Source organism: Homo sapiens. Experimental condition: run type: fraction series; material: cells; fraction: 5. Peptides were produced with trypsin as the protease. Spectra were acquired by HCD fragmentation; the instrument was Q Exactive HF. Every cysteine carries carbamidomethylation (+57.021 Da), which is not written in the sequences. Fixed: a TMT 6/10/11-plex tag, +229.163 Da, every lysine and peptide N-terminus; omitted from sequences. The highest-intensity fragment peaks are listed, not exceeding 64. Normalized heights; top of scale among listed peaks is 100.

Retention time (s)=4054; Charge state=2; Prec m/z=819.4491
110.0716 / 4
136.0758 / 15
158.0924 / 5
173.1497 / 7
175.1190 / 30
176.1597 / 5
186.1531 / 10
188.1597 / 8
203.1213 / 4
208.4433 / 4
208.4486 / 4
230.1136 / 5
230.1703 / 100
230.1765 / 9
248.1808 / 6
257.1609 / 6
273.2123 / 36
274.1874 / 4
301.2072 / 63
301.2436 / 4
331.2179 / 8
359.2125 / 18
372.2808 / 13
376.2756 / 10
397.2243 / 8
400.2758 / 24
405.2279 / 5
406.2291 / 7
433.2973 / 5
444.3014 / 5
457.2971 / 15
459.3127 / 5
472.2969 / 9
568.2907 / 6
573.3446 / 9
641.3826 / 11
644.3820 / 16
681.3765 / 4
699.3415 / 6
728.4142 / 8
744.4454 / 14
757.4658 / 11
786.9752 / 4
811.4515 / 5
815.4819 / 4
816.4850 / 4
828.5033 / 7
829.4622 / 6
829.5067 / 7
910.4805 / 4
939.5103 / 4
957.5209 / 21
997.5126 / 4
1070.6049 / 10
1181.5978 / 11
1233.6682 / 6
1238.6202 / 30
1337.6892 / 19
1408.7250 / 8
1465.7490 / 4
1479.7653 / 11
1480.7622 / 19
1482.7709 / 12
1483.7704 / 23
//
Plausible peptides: {"AVGPSSTQLYMVR": "99%"}
Precursor mass error: +1.6 ppm
Bonds covered: 11 of 12
From protein: Cytoplasmic FMR1-interacting protein 1 (CYFIP1, Q7L576)
Protein positions: 551-563
Species: Homo sapiens
Measured neutral mass: 1636.884 Da
Fragment assignments:
136.0758	immonium Y
158.0924	y(1)-NH3
175.1190	y(1)
230.1136	int(TQ)
230.1703	intact tag
257.1609	y(2)-NH3
273.2123	a(1)
274.1874	y(2)
301.2072	b(1)
372.2808	a(2)
400.2758	b(2)
405.2279	y(3)
457.2971	b(3)
568.2907	y(4)
641.3826	b(5)
681.3765	y(5)
728.4142	b(6)
811.4515	b(7)-H2O
829.4622	b(7)
910.4805	y(7)
939.5103	b(8)-H2O
957.5209	b(8)
997.5126	y(8)
1070.6049	b(9)
1181.5978	y(10)
1233.6682	b(10)
1238.6202	y(11)
1337.6892	y(12)
Further peaks fit a co-eluting peptide: EITALAPSTM(ox)K, 2+, precursor 818.47. Ions: y(1) 376.2756, b(2) 472.2969, b(3) 573.3446, b(4) 644.3820, b(5) 757.4658, b(6) 828.5033